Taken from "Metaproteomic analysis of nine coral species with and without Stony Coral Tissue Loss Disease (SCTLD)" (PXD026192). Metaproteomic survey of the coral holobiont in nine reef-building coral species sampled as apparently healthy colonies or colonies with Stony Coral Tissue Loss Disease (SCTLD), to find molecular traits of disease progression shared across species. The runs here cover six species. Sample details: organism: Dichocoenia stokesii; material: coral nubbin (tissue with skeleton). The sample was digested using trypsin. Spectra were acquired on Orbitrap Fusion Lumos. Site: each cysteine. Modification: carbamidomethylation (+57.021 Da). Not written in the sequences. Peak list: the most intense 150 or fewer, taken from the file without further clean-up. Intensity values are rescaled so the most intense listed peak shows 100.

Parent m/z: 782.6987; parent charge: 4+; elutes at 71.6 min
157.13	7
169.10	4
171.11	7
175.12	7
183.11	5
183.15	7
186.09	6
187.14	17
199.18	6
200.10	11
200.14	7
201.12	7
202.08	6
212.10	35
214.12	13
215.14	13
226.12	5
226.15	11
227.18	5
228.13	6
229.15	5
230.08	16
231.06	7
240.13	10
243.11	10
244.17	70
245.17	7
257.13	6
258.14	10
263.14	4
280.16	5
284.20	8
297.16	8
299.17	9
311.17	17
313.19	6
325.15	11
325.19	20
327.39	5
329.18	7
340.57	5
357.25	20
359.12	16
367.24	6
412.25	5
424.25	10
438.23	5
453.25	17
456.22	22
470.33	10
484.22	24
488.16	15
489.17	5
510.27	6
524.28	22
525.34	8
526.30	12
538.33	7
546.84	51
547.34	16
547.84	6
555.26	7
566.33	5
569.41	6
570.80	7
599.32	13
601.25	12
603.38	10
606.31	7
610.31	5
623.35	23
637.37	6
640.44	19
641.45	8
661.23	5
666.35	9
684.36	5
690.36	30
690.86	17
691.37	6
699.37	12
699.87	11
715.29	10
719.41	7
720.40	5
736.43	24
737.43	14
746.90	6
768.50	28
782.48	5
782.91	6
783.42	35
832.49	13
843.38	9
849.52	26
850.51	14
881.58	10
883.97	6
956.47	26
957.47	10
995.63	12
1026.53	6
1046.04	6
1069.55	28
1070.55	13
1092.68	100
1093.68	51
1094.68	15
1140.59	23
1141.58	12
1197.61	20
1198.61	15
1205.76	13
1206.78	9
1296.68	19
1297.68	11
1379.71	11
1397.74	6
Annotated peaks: 244.17 (y2) | 357.25 (y3) | 470.33 (y4) | 569.41 (y5) | 640.44 (y6) | 768.50 (y7) | 881.58 (y8) | 995.63 (y9) | 1092.68 (y10) | 546.84 (y10++) | 1205.76 (y11) | 603.38 (y11++) | 230.08 (b2) | 359.12 (b3) | 488.16 (b4) | 601.25 (b5) | 715.29 (b6) | 843.38 (b7) | 956.47 (b8) | 1069.55 (b9) | 1140.59 (b10) | 570.80 (b10++) | 1197.61 (b11) | 1296.68 (b12) | 699.37 (b13++) | 883.97 (b17++) | 226.15 (y2-H2O) | 538.33 (y10-NH3++) | 1379.71 (b13-H2O) | 690.36 (b13-H2O++) | 746.90 (b14-H2O++) | 202.08 (a2) | 171.11 (int AV) | 183.11 (int VT-H2O) | 186.09 (int QG) | 187.14 (int TI-CO) | 199.18 (int LL-CO) | 200.10 (int AQ) | 200.14 (int LN-CO) | 201.12 (int VT) | 212.10 (int PN) | 214.12 (int GGV) | 215.14 (int TI) | 227.18 (int LL) | 228.13 (int LN) | 240.13 (int GVT-H2O) | 243.11 (int QGG) | 257.13 (int AQG) | 258.14 (int GVT) | 284.20 (int AVL) | 299.17 (int QAV) | 313.19 (int IAQ) | 325.19 (int LPN) | 329.18 (int AGVT) | 367.24 (int GVLP) | 412.25 (int IQAV) | 424.25 (int VLPN) | 453.25 (int PNIQ) | 524.28 (int PNIQA) | 623.35 (int PNIQAV) | 245.17 (y2 isotope) | 547.34 (y10++ isotope) | 547.84 (y10++ 2nd isotope) | 641.45 (y6 isotope) | 690.86 (b13-H2O++ isotope) | 691.37 (b13-H2O++ 2nd isotope) | 699.87 (b13++ isotope) | 957.47 (b8 isotope) | 1070.55 (b9 isotope) | 1093.68 (y10 isotope) | 1094.68 (y10 2nd isotope) | 1141.58 (b10 isotope) | 1198.61 (b11 isotope) | 1297.68 (b12 isotope)
Putative IDs:
  NDEELNKLLAGVTIAQGGVLPNIQAVLLPK - 99%
Precursor error: +0.1 ppm; Share of listed intensity explained: 73%; Cleavages seen: 23 of 29; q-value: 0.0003